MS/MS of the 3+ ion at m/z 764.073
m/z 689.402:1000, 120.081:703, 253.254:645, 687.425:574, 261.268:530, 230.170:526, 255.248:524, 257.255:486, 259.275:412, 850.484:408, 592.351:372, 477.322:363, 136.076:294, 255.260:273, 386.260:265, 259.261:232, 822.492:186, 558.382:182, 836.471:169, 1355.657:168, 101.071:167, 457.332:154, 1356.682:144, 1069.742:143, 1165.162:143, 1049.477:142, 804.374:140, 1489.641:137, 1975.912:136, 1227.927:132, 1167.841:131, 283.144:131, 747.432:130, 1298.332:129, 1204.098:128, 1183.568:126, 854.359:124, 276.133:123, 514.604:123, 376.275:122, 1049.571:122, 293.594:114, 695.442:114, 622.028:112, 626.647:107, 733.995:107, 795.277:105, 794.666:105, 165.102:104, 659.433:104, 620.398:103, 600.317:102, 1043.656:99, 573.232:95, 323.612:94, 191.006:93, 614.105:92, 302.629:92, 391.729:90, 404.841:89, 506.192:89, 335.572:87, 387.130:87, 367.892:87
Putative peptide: VK(+229.16)TEYFQDDVFPDTK(+229.16) (0.99)
Calculated monoisotopic mass: 2289.1935 Da; Share of listed intensity explained: 41%; Neutral mass: 2289.197 Da; Order not shown by the fragments: V1-K2, F6-D9
Fragment assignments: {"y4": 689.402, "Imm-F": 120.081, "b4": 687.425, "tag ion": 230.170, "b5": 850.484, "y3": 592.351, "y2": 477.322, "Imm-Y": 136.076, "a5": 822.492, "b3": 558.382, "y5": 836.471, "b9": 1355.657, "Imm-Q": 101.071, "b2": 457.332, "y1": 376.275, "a4": 659.433}

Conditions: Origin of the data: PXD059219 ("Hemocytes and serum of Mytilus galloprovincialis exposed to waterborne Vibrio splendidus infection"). The specimen is from Mytilus galloprovincialis. Recorded for this sample: run type: fraction series; material: hemocytes; tmt mix: 5 control and 5 Vibrio splendidus infected pools; fraction: high pH fraction 4. The peptides come from proteins digested with trypsin. Recorded on LTQ Orbitrap Elite.